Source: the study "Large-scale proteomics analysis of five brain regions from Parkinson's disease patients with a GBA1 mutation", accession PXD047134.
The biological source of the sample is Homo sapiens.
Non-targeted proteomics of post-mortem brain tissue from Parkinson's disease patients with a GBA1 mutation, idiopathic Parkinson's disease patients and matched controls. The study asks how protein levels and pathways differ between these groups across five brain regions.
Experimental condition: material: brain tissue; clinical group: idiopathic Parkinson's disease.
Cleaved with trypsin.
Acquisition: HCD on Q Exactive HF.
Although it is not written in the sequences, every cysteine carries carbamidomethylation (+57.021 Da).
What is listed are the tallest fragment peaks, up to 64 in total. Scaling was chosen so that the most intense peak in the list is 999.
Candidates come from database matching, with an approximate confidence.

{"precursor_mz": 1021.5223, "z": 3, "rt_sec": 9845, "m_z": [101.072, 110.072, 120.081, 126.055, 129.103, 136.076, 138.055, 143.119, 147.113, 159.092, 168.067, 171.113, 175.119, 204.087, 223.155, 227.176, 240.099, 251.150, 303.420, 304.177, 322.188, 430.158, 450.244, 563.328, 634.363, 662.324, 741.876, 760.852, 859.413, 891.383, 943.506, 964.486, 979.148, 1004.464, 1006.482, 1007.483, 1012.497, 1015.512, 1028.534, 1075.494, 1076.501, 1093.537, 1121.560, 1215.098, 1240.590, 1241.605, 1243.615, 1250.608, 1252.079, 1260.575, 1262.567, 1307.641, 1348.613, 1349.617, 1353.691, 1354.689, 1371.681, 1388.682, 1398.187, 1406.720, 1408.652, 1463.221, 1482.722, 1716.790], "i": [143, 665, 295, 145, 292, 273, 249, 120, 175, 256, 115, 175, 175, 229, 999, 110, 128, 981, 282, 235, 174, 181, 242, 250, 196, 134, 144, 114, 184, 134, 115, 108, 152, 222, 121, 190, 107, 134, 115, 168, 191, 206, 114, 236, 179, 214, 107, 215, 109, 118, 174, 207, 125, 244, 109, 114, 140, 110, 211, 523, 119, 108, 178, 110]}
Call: no peptide assigned
Observed mass: 3061.545 Da